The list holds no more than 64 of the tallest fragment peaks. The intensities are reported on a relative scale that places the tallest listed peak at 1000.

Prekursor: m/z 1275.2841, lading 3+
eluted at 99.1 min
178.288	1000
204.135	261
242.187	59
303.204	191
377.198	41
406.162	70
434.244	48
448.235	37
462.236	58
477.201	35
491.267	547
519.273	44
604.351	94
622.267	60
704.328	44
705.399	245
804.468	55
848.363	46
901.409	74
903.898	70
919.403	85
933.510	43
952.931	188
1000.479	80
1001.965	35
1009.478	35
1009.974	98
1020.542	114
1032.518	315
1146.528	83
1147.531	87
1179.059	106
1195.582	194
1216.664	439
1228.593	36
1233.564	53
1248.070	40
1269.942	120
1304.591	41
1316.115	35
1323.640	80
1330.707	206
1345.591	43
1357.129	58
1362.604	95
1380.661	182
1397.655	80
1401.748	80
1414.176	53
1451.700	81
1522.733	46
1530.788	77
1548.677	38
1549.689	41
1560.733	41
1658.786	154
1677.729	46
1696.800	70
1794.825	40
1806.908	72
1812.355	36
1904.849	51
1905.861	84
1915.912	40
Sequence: FSLNC[Carbamidomethyl]PEANLSEWEQVIFEEANPVSEVTIGMVGK (99%)
Modifications: carbamidomethylation on C5 | Formula: C169H259N41O56S2 | Error: +4.8 ppm | Cleavages seen: 24 of 33 | Protein: CTP synthase (pyrG, P0A7E7) | Residues: 264-297 | Residues whose order the peaks leave open: F1-N4, P6-E7, N9-L10, Q15-V16, F18-E19, P23-V24, G33-K34
Fragment annotation:
mz,ion
204.135,y2
303.204,y3
406.162,int. FEE
434.244,y4
462.236,b4
477.201,int. FEEA
491.267,y5
604.351,y6
622.267,b5
705.399,y7
804.468,y8
848.363,b7
919.403,b8
933.510,y9
1020.542,y10
1146.528,b10
1147.531,b10 isotope
1216.664,y12
1233.564,b11
1330.707,y13
1362.604,b12
1401.748,y14
1530.788,y15
1548.677,b13
1549.689,b13 isotope
1677.729,b14
1806.908,y17
1904.849,b16
1905.861,b16 isotope
Likely co-fragmented peptide: AEVMDVANAVLDGTDAVMLSAETAAGQYPSETVAAMAR (3+), giving y3 377.198, y4 448.235, y5 519.273, b9 901.409, b10 1000.479, y10 1032.518, y11 1195.582, b12 1228.593, y12 1323.640, y13 1380.661, y14 1451.700, y15 1522.733, b19 1915.912

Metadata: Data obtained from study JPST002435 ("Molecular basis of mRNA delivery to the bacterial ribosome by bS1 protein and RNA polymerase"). Sampled organism(s): Escherichia coli. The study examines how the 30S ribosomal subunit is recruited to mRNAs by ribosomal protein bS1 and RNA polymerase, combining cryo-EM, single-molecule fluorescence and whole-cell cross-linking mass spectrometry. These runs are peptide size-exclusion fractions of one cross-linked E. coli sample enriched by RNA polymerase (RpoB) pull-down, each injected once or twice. Conditions of this sample: fraction: peptide SEC fraction 5. For digestion, trypsin was used. Run on Orbitrap Fusion Lumos, fragmented with HCD.